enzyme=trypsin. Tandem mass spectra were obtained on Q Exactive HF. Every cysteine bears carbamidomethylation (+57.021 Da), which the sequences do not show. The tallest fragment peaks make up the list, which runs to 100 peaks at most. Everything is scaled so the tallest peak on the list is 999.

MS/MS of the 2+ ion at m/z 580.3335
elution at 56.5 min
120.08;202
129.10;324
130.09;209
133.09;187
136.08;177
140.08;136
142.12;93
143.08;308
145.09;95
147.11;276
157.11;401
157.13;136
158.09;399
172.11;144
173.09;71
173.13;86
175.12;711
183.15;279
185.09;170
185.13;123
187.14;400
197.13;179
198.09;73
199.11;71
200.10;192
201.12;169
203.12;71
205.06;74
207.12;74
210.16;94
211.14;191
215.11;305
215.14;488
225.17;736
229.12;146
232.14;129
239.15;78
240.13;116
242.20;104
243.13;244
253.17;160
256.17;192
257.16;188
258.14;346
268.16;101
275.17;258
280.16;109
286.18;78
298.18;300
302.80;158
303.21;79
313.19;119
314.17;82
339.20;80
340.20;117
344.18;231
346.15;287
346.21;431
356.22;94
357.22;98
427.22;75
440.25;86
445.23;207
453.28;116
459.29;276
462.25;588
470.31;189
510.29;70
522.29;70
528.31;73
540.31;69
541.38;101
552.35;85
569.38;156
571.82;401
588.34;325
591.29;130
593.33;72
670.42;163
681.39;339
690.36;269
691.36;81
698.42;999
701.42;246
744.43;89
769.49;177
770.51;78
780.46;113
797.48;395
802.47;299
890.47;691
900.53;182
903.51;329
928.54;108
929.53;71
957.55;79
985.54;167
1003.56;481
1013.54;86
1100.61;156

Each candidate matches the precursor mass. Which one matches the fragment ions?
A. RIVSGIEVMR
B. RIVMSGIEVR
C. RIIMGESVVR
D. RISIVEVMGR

D

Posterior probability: 0.99
Marked peaks:
mz,ion
157.11,y1-H2O
158.09,y1-NH3
175.12,y1
215.11,y2-NH3
232.14,y2
242.20,a2
253.17,b2-NH3
340.20,b3-NH3
346.15,y3-NH3
445.23,y4-NH3
453.28,b4-NH3
462.25,y4
470.31,b4
541.38,a5
552.35,b5-NH3
569.38,b5
571.82,precursor-NH3 2+
591.29,y5
670.42,a6
681.39,b6-NH3
690.36,y6
698.42,b6
769.49,a7
780.46,b7-NH3
797.48,b7
890.47,y8
900.53,a8
928.54,b8
957.55,a9
985.54,b9
1003.56,y9
Probable co-eluting peptide: AALTTIELAQK [z=2] - b2 143.08, y1 147.11, b3 256.17, y2 275.17, y3 346.21, b4 357.22, y4 459.29, y5 588.34, y6 701.42, y7 802.47, y8 903.51